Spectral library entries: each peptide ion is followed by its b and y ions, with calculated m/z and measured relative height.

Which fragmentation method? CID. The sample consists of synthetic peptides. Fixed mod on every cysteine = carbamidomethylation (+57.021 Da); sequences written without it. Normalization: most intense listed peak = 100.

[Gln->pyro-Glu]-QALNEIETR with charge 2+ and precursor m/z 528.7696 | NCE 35
175.119 | 12 [y1+] / 183.076 | 2 [b2+]
276.167 | 39 [y2+] / 296.160 | 9 [b3+]
324.172 | 4 [y5++] / 381.193 | 10 [y6++]
405.209 | 100 [y3+] / 410.203 | 21 [b4+]
437.735 | 18 [y7++] / 473.254 | 11 [y8++]
518.293 | 69 [y4+] / 539.246 | 69 [b5+]
647.336 | 35 [y5+] / 652.330 | 63 [b6+]
761.379 | 21 [y6+] / 781.373 | 24 [b7+]
882.420 | 14 [b8+]

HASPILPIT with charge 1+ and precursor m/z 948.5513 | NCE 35
296.135 | 4 [b3+] / 330.202 | 16 [y3+]
393.188 | 3 [b4+] / 443.286 | 7 [y4+]
506.272 | 14 [b5+] / 556.370 | 1 [y5+]
619.356 | 100 [b6+] / 653.423 | 30 [y6+]
716.409 | 4 [b7+] / 740.455 | 20 [y7+]
811.492 | 10 [y8+] / 829.493 | 50 [b8+]

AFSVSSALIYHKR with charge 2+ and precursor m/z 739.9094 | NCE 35
219.113 | 2 [b2+] / 303.214 | 10 [y2+]
306.145 | 9 [b3+] / 405.213 | 2 [b4+]
415.256 | 3 [y6++] / 440.273 | 30 [y3+]
450.774 | 2 [y7++] / 492.245 | 3 [b5+]
494.290 | 5 [y8++] / 537.806 | 23 [y9++]
579.277 | 4 [b6+] / 587.341 | 24 [y10++]
588.806 | 3 [b11++] / 603.336 | 100 [y4+]
630.857 | 72 [y11++] / 650.314 | 4 [b7+]
652.854 | 2 [b12++] / 704.391 | 17 [y12++]
716.420 | 61 [y5+] / 763.398 | 5 [b8+]
829.504 | 60 [y6+] / 876.483 | 5 [b9+]
900.541 | 40 [y7+] / 987.573 | 50 [y8+]
1039.546 | 5 [b10+] / 1074.605 | 86 [y9+]
1173.674 | 9 [y10+] / 1176.605 | 11 [b11+]
1260.706 | 14 [y11+] / 1304.700 | 28 [b12+]

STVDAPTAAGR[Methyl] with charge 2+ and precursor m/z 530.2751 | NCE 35
189.135 | 5 [y1+] / 246.156 | 4 [y2+]
288.155 | 2 [b3+] / 317.193 | 5 [y3+]
329.188 | 2 [y7++] / 388.230 | 2 [y4+]
403.182 | 11 [b4+] / 436.235 | 25 [y9++]
474.219 | 37 [b5+] / 486.759 | 1 [y10++]
489.278 | 3 [y5+] / 586.331 | 100 [y6+]
657.368 | 18 [y7+] / 672.320 | 1 [b7+]
743.357 | 3 [b8+] / 772.395 | 36 [y8+]
814.394 | 3 [b9+] / 871.463 | 14 [y9+]

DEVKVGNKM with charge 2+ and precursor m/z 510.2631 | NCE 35
150.058 | 5 [y1+] / 225.112 | 1 [y4++]
245.077 | 65 [b2+] / 278.153 | 8 [y2+]
314.669 | 8 [b6++] / 338.694 | 3 [y6++]
344.145 | 16 [b3+] / 371.690 | 3 [b7++]
388.228 | 69 [y7++] / 392.196 | 9 [y3+]
435.738 | 46 [b8++] / 449.218 | 33 [y4+]
452.750 | 100 [y8++] / 472.240 | 10 [b4+]
548.286 | 44 [y5+] / 571.309 | 20 [b5+]
628.330 | 8 [b6+] / 676.381 | 52 [y6+]
742.373 | 13 [b7+] / 775.449 | 32 [y7+]
870.468 | 23 [b8+] / 904.492 | 5 [y8+]

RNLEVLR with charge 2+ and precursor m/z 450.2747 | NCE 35
175.119 | 56 [y1+] / 271.151 | 18 [b2+]
288.203 | 5 [y2+] / 384.235 | 10 [b3+]
387.271 | 62 [y3+] / 513.278 | 62 [b4+]
516.314 | 8 [y4+] / 612.346 | 74 [b5+]
629.398 | 28 [y5+] / 725.430 | 100 [b6+]
743.441 | 44 [y6+]